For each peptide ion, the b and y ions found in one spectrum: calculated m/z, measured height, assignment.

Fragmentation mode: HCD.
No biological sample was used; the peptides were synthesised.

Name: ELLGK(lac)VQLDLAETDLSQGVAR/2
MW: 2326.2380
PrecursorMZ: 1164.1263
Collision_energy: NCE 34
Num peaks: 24
175.119 33 y1
243.134 38 b2
246.156 20 y2
345.224 6 y3
356.218 15 b3
402.246 23 y4
413.239 6 b4
530.305 9 y5
613.356 29 b5
617.337 35 y6
712.424 12 b6
730.421 72 y7
840.483 5 b7
845.448 21 y8
946.495 50 y9
1075.538 55 y10
1146.575 92 y11
1259.659 72 y12
1374.686 100 y13
1487.770 71 y14
1597.832 20 b14
1615.829 71 y15
1714.897 57 y16
1972.035 9 y18

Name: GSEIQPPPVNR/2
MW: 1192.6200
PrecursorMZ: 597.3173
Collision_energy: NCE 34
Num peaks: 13
145.061 4 b2
175.119 14 y1
274.103 20 b3
289.162 2 y2
291.672 6 y5++
340.198 6 y6++
387.187 6 b4
485.283 6 y4
515.246 2 b5
582.336 13 y5
679.389 100 y6
807.447 12 y7
920.531 1 y8

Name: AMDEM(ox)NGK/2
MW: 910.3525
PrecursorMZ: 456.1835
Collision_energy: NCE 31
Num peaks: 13
147.113 12 y1
203.085 23 b2
204.134 5 y2
297.631 2 y5++
318.112 5 b3
318.177 12 y3
355.145 5 y6++
420.665 7 y7++
465.213 14 y4
594.190 1 b5
594.255 19 y5
709.282 100 y6
840.323 7 y7